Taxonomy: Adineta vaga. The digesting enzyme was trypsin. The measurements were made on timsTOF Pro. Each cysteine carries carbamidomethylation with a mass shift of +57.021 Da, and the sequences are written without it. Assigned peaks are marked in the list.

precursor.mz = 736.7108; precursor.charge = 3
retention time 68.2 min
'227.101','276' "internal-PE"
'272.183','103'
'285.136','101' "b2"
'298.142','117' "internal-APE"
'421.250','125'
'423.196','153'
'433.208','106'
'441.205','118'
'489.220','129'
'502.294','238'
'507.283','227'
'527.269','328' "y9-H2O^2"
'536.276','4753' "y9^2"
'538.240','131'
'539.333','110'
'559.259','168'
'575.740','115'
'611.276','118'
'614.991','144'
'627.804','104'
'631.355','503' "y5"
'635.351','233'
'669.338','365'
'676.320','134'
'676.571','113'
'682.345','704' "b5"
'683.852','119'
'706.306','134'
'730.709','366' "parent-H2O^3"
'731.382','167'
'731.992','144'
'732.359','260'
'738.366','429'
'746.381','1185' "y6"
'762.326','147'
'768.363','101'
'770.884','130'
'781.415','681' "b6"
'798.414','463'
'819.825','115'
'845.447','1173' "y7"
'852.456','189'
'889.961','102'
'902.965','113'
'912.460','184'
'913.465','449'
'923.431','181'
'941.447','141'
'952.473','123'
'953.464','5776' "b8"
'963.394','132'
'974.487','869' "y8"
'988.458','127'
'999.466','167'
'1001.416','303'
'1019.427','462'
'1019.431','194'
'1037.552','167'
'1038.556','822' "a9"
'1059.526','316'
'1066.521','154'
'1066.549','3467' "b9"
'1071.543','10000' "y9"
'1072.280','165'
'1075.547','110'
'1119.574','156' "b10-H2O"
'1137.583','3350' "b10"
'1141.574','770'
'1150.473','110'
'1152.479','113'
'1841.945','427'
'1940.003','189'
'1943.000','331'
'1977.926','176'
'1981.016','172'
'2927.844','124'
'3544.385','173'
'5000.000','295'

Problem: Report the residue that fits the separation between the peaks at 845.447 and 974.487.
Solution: It works out to 129.040, which fits glutamate (E) (residue mass 129.043).

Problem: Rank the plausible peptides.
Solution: HFHIFVGDLAPEVDQNTIR
Reliability: secure

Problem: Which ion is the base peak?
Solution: m/z 1071.543 represents y9, namely the last 9 residues (PEVDQNTIR), charge 1+.

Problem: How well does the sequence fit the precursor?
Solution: theoretical_mz=736.7114; error=-0.8 ppm.

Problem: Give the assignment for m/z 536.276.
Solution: mz=536.276; ion=y9^2; description=the last 9 residues (PEVDQNTIR), charge 2+